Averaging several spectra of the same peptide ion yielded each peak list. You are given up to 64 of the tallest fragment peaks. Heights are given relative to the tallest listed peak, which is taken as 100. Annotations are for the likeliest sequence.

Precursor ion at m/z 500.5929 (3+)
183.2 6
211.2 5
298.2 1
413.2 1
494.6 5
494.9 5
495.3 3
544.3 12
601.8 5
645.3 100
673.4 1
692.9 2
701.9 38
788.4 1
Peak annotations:
- 183.2: a2
- 211.2: b2
- 298.2: b3
- 413.2: b4
- 494.9: precursor-H2O+++
- 544.3: y8++
- 601.8: y9++
- 645.3: y10++
- 701.9: y11++
Putative peptide: PLSDYYAYRPVR
ID confidence: fairly high, 90%
Modifications: none; Chemical formula: C70H102N18O19; Backbone bonds with an ion: 4 of 11; Residues whose order the peaks leave open: Y5-R12

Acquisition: Organism(s): Rattus norvegicus. Fragmentation was carried out by CID. The fragment scans are low resolution (about ±0.5 m/z).